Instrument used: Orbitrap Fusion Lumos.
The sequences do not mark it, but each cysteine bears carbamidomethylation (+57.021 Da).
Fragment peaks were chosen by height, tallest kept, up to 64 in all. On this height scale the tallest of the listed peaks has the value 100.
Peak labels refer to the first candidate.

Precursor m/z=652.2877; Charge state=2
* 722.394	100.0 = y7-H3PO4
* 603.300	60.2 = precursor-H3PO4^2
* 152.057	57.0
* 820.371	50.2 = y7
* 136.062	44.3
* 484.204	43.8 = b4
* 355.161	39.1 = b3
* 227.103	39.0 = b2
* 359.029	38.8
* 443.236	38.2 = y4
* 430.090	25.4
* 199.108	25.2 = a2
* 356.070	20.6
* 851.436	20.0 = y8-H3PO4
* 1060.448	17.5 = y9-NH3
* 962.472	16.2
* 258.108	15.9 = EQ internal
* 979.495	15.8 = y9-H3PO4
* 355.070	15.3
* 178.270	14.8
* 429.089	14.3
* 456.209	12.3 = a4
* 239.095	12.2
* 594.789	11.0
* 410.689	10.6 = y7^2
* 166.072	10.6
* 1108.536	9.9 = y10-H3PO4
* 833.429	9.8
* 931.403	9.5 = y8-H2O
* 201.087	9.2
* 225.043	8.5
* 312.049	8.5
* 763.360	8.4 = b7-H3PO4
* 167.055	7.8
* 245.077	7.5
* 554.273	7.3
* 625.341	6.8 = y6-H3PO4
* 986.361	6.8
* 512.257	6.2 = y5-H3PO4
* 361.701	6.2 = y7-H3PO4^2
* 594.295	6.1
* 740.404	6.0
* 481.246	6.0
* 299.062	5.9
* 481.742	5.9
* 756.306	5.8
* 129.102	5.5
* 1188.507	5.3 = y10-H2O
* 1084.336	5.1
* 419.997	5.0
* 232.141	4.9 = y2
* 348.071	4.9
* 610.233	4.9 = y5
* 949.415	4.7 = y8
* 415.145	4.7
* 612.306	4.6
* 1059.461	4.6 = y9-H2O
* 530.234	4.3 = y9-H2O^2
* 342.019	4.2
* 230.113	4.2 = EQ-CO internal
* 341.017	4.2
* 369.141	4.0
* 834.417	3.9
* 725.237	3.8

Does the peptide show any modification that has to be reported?
Yep: phosphorylation on S7.

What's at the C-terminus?
R (arginine).

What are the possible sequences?
PEQEPLS[Phospho]PNGR [very high]